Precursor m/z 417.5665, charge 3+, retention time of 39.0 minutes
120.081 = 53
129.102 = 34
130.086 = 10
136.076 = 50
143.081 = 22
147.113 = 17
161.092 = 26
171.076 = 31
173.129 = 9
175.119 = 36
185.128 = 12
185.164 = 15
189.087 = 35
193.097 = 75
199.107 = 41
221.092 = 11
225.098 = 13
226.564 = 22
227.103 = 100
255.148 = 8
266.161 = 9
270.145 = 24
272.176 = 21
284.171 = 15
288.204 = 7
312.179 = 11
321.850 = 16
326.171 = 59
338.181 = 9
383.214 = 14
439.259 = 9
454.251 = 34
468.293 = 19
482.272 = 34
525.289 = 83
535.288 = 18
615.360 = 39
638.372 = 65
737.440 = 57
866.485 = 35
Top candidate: STVPEVIAAAHR
Certainty: near certain, 99%
Also possible: -
Modifications: none; Chemical formula: C54H91N17O17; Error: -0.2 ppm; Matched intensity: 61%; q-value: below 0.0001; Source protein: Purine nucleoside phosphorylase (Ferpe_0172, H9U9Y0); Organism: Fervidobacterium pennivorans; Measured neutral mass: 1249.678 Da; Stretches of unproven order: S1-T2
Assigned peaks: 143.081 -> internal-AA; 161.092 -> a2; 171.076 -> b2-H2O; 175.119 -> y1; 185.128 -> internal-IA; 189.087 -> b2; 199.107 -> internal-PE-CO; 227.103 -> internal-PE; 270.145 -> b3-H2O; 312.179 -> y2; 321.850 -> y9+++; 326.171 -> internal-VPE; 383.214 -> y3; 454.251 -> y4; 482.272 -> y9++; 525.289 -> y5; 638.372 -> y6; 737.440 -> y7; 866.485 -> y8

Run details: Species: Fervidobacterium pennivorans DSM 9078. Sample conditions: strain: DSM 9078; genome: CP003260. The proteins were cleaved with trypsin. Analysis was carried out on Orbitrap Exploris 480.